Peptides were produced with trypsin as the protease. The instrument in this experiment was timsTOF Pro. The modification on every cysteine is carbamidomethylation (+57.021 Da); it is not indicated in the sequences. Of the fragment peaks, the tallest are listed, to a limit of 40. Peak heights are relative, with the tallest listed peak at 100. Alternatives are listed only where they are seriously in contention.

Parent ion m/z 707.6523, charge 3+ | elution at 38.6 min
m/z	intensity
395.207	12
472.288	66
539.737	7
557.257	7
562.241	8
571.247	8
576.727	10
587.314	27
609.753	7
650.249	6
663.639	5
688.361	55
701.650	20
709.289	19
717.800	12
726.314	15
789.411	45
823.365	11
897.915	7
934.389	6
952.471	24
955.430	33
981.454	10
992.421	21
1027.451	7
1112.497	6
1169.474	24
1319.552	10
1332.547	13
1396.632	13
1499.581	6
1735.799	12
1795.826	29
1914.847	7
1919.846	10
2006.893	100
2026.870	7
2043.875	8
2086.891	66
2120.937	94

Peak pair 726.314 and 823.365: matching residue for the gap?
With a residue mass of 97.053, proline (P) matches the gap of 97.051.

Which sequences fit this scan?
NPDGDRAPWCYTTDPTVR
Probability correct: 99%
Other candidates: none close

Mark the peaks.
395.207: y7²⁺
472.288: y4
576.727: b10-NH3²⁺
587.314: y5
688.361: y6
701.650: precursor-H2O³⁺
709.289: b7-NH3
726.314: b7
789.411: y7
823.365: b8
897.915: y15²⁺
952.471: y8
955.430: y16²⁺
992.421: b9-NH3
1112.497: y9
1169.474: b10
1332.547: b11
2006.893: y17
2120.937: precursor